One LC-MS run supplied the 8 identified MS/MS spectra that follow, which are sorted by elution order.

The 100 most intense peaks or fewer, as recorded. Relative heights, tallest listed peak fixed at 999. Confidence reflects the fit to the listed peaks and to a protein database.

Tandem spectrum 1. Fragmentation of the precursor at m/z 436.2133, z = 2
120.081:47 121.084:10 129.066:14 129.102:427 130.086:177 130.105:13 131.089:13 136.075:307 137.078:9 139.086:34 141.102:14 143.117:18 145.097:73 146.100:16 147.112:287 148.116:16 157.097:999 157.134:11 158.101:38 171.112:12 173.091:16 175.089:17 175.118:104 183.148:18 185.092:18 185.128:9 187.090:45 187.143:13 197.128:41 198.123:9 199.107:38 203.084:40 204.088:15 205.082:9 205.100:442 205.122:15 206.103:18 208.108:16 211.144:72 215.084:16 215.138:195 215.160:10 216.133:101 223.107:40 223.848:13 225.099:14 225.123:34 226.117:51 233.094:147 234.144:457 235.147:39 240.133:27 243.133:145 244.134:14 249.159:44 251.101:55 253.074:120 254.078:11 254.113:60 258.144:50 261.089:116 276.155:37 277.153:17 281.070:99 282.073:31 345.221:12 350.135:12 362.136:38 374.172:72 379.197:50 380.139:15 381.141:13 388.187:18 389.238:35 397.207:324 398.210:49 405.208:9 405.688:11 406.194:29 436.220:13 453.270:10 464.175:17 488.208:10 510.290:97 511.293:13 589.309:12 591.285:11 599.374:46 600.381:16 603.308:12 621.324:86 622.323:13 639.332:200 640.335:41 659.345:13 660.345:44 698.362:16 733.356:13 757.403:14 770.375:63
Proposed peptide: TMEIYSK
Chance of being right: 0.99
Interpreted peaks:
y1-H2O: 129.102
y1-NH3: 130.086
y1-H2O M+1: 130.105
y1-NH3 M+1: 131.089
immonium Y: 136.075
immonium Y M+1: 137.078
y1: 147.112
y1 M+1: 148.116
a2: 205.100
a2 M+1: 206.103
b2-H2O: 215.084
int EI-CO: 215.138
y2-H2O: 216.133
int YS-CO: 223.107
int EI-H2O: 225.123
b2: 233.094
y2: 234.144
y2 M+1: 235.147
int EI: 243.133
int IY-CO: 249.159
int YS: 251.101
int ME: 261.089
int IY: 277.153
b3: 362.136
int MEI: 374.172
y3-H2O: 379.197
int EIY-H2O: 388.187
y3: 397.207
y3 M+1: 398.210
int EIY: 406.194
y4: 510.290
y4 M+1: 511.293
y5-H2O: 621.324
y5-H2O M+1: 622.323
y5: 639.332
y5 M+1: 640.335
y6: 770.375

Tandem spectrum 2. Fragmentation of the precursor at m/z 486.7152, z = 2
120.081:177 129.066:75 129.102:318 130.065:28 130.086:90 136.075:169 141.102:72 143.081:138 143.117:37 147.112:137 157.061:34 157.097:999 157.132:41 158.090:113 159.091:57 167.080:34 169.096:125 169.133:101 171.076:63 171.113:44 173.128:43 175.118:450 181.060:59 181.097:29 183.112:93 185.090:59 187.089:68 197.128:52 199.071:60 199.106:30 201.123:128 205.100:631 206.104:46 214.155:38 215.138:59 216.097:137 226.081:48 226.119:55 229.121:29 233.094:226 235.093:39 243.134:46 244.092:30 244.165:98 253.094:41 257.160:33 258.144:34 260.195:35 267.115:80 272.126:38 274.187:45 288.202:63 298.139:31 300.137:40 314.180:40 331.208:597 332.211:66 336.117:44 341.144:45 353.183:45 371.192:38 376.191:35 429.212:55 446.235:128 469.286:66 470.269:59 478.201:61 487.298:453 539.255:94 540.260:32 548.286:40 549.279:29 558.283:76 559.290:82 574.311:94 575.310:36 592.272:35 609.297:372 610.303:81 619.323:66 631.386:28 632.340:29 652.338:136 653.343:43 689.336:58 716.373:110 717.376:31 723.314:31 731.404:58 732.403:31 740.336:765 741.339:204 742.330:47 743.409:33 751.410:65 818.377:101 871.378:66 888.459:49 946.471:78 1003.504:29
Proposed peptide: TMMYDGVR
Chance of being right: 0.99
Interpreted peaks:
immonium Y: 136.075
y1-NH3: 158.090
y1: 175.118
a2: 205.100
a2 M+1: 206.104
b2: 233.094
y2-NH3: 257.160
int DGV: 272.126
y2: 274.187
y3-NH3: 314.180
y3: 331.208
y3 M+1: 332.211
int YDG: 336.117
y4-NH3: 429.212
y4: 446.235
parent-NH3(2+): 478.201
y5-NH3: 592.272
y5: 609.297
y5 M+1: 610.303
y6-NH3: 723.314
y6: 740.336
y6 M+1: 741.339
y7: 871.378
Likely also present: TNTPVKEDWNVR, charge 3, m/z 486.91; its peaks: b2 216.097, y4 574.311, y5 689.336, y6 818.377, y7 946.471

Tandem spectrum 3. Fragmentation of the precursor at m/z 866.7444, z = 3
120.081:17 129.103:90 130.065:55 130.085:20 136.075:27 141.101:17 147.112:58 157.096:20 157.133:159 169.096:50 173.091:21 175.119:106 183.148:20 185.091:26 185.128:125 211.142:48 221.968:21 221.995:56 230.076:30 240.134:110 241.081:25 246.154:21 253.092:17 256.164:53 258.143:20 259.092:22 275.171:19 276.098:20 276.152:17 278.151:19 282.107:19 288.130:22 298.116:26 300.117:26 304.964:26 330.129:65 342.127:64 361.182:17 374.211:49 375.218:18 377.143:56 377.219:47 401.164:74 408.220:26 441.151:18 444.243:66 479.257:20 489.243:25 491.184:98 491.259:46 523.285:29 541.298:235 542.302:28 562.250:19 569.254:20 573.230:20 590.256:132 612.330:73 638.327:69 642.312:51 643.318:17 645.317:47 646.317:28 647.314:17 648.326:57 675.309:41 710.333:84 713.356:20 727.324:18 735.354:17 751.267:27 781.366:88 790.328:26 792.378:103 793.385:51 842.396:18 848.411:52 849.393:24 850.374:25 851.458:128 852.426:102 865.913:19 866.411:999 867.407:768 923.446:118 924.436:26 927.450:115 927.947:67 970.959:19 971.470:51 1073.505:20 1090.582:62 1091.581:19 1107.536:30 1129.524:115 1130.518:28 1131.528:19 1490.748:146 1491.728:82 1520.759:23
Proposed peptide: LPSDSSASPPLSQTTPNKDADDQAR
Chance of being right: 0.90
Interpreted peaks:
y1: 175.119
a2: 183.148
b2: 211.142
y2: 246.154
y3: 374.211
y4: 489.243
b6-H2O: 569.254
y6: 675.309
b8-H2O: 727.324
y7: 790.328
b9: 842.396
y17(2+): 927.450
y17(2+) M+1: 927.947
y18(2+): 970.959
y10: 1129.524
y10 M+1: 1130.518
y10 M+2: 1131.528

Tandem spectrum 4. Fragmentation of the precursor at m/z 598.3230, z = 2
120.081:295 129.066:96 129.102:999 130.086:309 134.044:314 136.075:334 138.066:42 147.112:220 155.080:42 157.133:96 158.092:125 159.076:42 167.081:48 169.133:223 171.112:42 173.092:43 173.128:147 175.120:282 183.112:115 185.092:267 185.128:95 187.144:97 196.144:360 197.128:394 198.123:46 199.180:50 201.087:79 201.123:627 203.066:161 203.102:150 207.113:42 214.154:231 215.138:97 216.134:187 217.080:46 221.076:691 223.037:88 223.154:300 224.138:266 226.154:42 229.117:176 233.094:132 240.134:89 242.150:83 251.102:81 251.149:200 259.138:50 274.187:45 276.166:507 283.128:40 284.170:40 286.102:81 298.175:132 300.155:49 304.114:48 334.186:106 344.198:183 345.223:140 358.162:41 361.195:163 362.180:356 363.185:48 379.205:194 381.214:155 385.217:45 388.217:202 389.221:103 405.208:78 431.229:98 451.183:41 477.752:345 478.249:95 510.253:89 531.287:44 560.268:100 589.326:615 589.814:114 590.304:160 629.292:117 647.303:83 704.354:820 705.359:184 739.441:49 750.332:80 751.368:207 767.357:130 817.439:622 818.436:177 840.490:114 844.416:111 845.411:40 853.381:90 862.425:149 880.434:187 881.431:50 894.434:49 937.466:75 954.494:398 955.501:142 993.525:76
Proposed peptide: QLHIDALETR
Chance of being right: 0.99
Interpreted peaks:
y1-NH3: 158.092
y1: 175.120
a2: 214.154
b2-H2O: 224.138
b2: 242.150
y2-NH3: 259.138
y2: 276.166
int IDA: 300.155
b3-H2O: 361.195
b3-NH3: 362.180
b3-NH3 M+1: 363.185
b3: 379.205
y3: 405.208
y8(2+): 477.752
y8(2+) M+1: 478.249
y5: 589.326
parent-NH3(2+): 589.814
y6: 704.354
y6 M+1: 705.359
y7: 817.439
y7 M+1: 818.436
y8-NH3: 937.466
y8: 954.494
y8 M+1: 955.501

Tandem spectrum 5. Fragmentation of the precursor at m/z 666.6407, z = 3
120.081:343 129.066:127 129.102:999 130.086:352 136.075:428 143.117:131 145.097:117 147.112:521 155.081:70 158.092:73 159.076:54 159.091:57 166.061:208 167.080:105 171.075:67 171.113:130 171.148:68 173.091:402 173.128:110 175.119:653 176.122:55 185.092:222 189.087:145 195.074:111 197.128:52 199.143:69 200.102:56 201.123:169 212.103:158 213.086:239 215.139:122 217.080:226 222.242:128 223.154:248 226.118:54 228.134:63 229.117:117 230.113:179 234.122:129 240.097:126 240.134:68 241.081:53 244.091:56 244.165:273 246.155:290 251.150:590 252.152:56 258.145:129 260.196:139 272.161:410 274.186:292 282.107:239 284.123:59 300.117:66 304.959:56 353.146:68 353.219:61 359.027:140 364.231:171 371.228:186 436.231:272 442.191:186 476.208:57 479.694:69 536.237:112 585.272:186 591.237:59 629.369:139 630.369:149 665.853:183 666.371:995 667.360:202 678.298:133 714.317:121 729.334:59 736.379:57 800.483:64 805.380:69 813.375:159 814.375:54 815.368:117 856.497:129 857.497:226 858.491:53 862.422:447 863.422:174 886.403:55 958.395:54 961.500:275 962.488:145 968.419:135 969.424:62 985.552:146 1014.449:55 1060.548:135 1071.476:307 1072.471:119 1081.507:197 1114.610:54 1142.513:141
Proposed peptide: DPSAAVSDLAGGAAHTESADR
Chance of being right: 0.99
Interpreted peaks:
y1-NH3: 158.092
y1: 175.119
y1 M+1: 176.122
a2: 185.092
b2-H2O: 195.074
b2: 213.086
b3-H2O: 282.107
b3: 300.117
b4-H2O: 353.146
b5: 442.191
y11(2+): 536.237
y6: 678.298
y15(2+): 729.334
y17-H2O(2+): 805.380
y7: 815.368
y8: 886.403
y10: 1014.449
y11: 1071.476
y11 M+1: 1072.471
y12: 1142.513

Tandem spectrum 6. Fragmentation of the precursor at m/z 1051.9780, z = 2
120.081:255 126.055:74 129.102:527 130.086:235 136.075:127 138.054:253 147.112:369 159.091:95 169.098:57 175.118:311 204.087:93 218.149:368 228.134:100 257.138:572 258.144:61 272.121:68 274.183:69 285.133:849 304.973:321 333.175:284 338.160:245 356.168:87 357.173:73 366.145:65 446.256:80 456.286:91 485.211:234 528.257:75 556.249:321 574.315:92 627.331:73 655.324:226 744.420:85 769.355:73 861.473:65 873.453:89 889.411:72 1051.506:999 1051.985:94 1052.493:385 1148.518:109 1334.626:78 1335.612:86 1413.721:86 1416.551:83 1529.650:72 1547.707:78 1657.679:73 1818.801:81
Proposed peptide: HFAEAVNWC[+57.0215]DEGLQIDAK
Chance of being right: 0.99
Interpreted peaks:
immonium F: 120.081
y1-H2O: 129.102
y1-NH3: 130.086
y1: 147.112
immonium W: 159.091
y2: 218.149
a2: 257.138
a2 M+1: 258.144
int AEA: 272.121
b2: 285.133
y3: 333.175
b3-H2O: 338.160
b3: 356.168
int QID: 357.173
y4: 446.256
b4: 485.211
a5: 528.257
b5: 556.249
y5: 574.315
b6: 655.324
y7: 744.420
b7: 769.355
y8: 873.453
y10: 1148.518
b12: 1416.551
b13: 1529.650
y13: 1547.707
b14: 1657.679
y16: 1818.801

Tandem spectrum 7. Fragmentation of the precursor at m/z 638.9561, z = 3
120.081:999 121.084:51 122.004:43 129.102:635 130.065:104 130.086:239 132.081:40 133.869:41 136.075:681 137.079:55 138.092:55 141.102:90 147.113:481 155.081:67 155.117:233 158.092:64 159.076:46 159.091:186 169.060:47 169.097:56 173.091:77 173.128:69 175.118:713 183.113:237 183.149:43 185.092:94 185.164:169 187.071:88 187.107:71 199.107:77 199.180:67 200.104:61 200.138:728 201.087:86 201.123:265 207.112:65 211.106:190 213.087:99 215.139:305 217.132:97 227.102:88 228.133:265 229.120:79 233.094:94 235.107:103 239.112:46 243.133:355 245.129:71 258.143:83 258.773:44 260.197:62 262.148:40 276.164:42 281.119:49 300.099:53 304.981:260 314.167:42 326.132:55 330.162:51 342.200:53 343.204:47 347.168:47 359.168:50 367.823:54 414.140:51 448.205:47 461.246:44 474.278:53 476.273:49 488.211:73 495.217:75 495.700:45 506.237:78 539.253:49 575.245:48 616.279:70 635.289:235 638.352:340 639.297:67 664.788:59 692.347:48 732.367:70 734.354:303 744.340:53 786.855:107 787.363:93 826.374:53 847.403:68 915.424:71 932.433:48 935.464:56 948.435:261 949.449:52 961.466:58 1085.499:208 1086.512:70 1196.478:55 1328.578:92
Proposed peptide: NLDPFNEHTDEELWR
Chance of being right: 0.99
Interpreted peaks:
immonium F: 120.081
immonium F M+1: 121.084
y1-NH3: 158.092
immonium W: 159.091
y1: 175.118
a2: 200.138
b2-NH3: 211.106
b2: 228.133
b3-NH3: 326.132
int PFN: 359.168
y3: 474.278
int PFNE: 488.211
y10(2+): 664.788
y5: 732.367
y12(2+): 786.855
y12(2+) M+1: 787.363
y6: 847.403
y7: 948.435
y8: 1085.499
y10: 1328.578

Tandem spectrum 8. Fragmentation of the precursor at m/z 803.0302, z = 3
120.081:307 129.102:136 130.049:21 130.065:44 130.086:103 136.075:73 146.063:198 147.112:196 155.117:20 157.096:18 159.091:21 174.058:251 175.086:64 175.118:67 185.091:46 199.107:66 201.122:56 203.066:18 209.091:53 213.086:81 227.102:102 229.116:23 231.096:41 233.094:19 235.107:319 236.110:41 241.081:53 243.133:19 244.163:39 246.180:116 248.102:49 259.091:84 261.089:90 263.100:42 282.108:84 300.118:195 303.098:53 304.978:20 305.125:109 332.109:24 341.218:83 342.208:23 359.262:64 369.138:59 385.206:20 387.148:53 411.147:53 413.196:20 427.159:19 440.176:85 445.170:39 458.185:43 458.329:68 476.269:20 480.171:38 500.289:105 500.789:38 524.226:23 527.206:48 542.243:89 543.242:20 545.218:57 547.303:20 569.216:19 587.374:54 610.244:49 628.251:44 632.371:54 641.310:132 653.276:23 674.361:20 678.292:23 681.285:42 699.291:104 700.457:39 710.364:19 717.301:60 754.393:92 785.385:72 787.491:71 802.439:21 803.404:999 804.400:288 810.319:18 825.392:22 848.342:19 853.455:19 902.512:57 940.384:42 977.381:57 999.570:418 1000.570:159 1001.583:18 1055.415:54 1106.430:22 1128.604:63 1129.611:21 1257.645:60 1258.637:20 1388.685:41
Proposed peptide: [+42.0106]-MEPSDSASTAMEEPDSLEVLVK
Chance of being right: 0.99
Interpreted peaks:
y1-H2O: 129.102
y1-NH3: 130.086
a1: 146.063
y1: 147.112
b1: 174.058
y2: 246.180
int PSD-H2O: 282.108
int PSD: 300.118
b2: 303.098
y3: 359.262
int PSDS: 387.148
int PSDSA: 458.185
y4: 458.329
y9(2+): 500.289
y9(2+) M+1: 500.789
int PDSLE: 542.243
int PDSLE M+1: 543.242
int PSDSAS: 545.218
y5: 587.374
int PDSLEV: 641.310
y6: 700.457
y7: 787.491
y8: 902.512
y9: 999.570
y9 M+1: 1000.570
y10: 1128.604
y10 M+1: 1129.611
y11: 1257.645
y12: 1388.685

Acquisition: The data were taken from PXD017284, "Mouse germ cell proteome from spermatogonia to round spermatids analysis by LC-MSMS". The sample was sourced from Mus musculus. Sample details: material: male germ cells; fraction: fraction 1. The protein sample was treated with trypsin for digestion. Instrument used: Q Exactive HF. Fragmentation used: HCD.